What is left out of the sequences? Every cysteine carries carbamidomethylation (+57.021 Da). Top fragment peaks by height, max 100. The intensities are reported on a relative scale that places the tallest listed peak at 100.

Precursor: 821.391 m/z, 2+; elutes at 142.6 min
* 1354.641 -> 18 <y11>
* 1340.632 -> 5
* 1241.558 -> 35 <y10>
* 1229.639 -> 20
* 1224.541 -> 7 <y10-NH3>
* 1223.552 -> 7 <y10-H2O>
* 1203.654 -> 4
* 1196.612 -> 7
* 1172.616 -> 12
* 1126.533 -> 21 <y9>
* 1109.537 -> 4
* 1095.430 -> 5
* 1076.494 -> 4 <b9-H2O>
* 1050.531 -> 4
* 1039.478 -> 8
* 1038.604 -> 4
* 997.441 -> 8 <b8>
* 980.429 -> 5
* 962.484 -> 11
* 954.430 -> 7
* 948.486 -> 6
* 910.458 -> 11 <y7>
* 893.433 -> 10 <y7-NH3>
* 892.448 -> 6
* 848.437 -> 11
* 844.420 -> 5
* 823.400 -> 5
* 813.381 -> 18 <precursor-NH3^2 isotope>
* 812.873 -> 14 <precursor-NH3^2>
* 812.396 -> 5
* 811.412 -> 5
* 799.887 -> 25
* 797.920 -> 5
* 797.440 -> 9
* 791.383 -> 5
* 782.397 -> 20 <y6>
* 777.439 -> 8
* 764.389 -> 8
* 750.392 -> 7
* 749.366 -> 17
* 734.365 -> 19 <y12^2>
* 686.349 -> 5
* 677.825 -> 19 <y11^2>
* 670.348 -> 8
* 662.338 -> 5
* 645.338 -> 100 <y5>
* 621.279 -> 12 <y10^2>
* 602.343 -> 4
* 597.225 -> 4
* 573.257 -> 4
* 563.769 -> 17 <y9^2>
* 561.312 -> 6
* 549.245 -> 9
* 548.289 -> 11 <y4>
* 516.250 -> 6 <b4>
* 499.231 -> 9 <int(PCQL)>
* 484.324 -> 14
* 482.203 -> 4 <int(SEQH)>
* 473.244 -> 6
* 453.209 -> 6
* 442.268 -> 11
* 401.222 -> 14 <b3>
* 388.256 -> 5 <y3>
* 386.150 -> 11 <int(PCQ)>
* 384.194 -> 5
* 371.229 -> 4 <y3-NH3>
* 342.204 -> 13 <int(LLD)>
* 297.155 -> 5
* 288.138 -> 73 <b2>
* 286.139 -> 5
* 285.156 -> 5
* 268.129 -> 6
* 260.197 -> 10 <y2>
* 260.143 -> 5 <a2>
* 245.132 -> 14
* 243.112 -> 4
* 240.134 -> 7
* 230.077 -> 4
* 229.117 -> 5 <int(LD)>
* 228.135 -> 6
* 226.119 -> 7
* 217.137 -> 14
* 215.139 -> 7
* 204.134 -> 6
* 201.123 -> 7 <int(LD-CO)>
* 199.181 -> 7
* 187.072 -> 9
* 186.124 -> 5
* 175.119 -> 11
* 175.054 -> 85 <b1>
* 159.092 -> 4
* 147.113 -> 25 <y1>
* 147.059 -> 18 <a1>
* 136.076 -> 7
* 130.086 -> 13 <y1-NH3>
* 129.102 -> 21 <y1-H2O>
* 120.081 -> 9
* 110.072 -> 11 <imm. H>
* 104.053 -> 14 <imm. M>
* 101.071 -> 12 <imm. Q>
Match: [Carbamyl]-MLLDSEQHPCQLK
Certainty: 0.99
PTMs: carbamylation on the N-terminus; Elemental formula: C68H112N20O23S2; Taxon: Homo sapiens; Precursor neutral mass: 1640.767 Da; Residues the ladder does not order: S5-E6
Further peaks fit a co-eluting peptide: EGVQGPLNVSLSEEGK (2+), giving b2 = 187.072; y2 = 204.134; b3 = 286.139; y6 = 662.338; y7 = 749.366; y8 = 848.437; y9 = 962.484; y11 = 1172.616; y12 = 1229.639

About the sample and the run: The sample is from Homo sapiens. Sample conditions: material: cell line; strain: KURAMOCHI. enzyme=trypsin. Peptides were fragmented with HCD.